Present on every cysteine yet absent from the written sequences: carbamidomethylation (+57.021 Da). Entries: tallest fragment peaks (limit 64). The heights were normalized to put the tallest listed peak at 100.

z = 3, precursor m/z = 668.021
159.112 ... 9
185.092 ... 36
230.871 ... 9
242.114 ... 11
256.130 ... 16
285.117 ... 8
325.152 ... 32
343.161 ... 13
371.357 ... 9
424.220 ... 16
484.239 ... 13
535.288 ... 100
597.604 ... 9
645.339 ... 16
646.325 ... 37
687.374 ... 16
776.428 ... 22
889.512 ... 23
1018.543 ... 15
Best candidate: (+42.01)-AAASVTSPGSLELLQPGFSK (probable)
Modifications: acetylation on the N-terminus; Molecular formula: C89H144N22O30; Intensity explained: 82%; Protein match: TNF receptor-associated factor (Traf2, B5DFH7); Residues: 19-38; Taxon: Rattus norvegicus; Neutral mass: 2001.041 Da; Residues whose order the peaks leave open: A1-A2, V5-E12, L14-Q15, P16-K20
Peak annotations:
159.112 ... 9 <n/a>
185.092 ... 36 <b2+>
230.871 ... 9 <n/a>
242.114 ... 11 <internal SPG>
256.130 ... 16 <b3+>
285.117 ... 8 <n/a>
325.152 ... 32 <b4-H2O+>
343.161 ... 13 <b4+>
371.357 ... 9 <n/a>
424.220 ... 16 <b5-H2O+>
484.239 ... 13 <internal PGSLE>
535.288 ... 100 <y5+>
597.604 ... 9 <n/a>
645.339 ... 16 <y6-H2O+>
646.325 ... 37 <y6-NH3+>
687.374 ... 16 <n/a>
776.428 ... 22 <y7+>
889.512 ... 23 <y8+>
1018.543 ... 15 <n/a>

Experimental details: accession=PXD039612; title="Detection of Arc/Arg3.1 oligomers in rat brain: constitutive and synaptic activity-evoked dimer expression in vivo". The sample material stems from Rattus norvegicus. The sample was digested using trypsin. Spectra from Orbitrap Exploris 480, fragmentation method HCD.